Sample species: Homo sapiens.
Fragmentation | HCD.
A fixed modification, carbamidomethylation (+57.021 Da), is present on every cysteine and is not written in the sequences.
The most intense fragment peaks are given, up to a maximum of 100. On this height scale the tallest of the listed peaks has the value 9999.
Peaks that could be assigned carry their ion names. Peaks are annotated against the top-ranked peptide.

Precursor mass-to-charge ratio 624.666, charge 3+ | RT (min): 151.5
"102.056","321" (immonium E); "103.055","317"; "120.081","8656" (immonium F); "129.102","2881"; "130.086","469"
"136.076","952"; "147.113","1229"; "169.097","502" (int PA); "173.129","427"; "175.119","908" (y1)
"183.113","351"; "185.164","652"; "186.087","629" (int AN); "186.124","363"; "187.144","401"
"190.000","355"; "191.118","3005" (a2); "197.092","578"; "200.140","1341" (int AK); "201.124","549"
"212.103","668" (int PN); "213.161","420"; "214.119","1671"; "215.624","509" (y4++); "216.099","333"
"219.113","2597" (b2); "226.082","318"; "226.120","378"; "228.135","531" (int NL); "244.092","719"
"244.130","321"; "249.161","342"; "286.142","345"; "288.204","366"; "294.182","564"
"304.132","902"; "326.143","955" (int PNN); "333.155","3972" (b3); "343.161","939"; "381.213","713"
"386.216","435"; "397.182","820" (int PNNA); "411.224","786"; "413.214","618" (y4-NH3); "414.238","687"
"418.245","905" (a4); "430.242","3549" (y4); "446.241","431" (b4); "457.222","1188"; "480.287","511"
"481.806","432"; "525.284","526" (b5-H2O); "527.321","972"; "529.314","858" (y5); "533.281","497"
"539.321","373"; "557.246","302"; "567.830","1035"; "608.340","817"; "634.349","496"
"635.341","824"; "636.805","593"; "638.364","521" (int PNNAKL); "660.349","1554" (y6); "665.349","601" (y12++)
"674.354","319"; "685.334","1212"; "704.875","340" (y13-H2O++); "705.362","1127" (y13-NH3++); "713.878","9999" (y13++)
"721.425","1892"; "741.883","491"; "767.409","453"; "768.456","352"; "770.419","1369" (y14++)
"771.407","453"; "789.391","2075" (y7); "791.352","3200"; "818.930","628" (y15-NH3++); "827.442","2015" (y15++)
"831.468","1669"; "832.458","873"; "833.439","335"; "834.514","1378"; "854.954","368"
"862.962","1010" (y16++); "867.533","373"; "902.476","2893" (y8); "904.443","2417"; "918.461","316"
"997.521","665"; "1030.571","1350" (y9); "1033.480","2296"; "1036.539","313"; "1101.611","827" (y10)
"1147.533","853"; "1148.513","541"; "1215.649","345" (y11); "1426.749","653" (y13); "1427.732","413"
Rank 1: FANLPNNAKLEMVPASR
Confidence: almost certain, 99%
Other contenders: none found
Mods: none; Calculated mass: 1870.9724 Da; Backbone bonds with an ion: 14 of 16; Source protein: Tether containing UBX domain for GLUT4 (ASPSCR1, Q9BZE9); Location: 67-83; Organism: Homo sapiens; Observed mass: 1870.976 Da; Order not fixed by the main ion series: P14-S16